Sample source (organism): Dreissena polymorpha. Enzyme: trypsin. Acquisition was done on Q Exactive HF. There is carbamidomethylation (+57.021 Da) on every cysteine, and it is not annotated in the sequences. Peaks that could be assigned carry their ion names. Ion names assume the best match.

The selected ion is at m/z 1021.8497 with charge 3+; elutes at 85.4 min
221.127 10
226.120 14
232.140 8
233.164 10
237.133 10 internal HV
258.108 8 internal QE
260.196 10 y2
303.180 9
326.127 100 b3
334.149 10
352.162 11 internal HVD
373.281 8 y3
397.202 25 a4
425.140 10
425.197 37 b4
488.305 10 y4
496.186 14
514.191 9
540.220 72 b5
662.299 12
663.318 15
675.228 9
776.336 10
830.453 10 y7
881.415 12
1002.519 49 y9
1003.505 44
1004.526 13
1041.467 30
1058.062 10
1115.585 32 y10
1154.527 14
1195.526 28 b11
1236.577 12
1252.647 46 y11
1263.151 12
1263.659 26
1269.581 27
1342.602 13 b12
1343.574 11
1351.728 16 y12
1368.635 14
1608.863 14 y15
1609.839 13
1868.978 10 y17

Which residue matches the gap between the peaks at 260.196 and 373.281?
The gap equals 113.085 and corresponds to leucine or isoleucine (L/I), which has a residue mass of 113.084.

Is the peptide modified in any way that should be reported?
Nope.

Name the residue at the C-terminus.
The residue is lysine (K).

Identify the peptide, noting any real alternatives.
MGHVDPMQEGLFIGSLVHIGDVQDDILK (confident, 99%)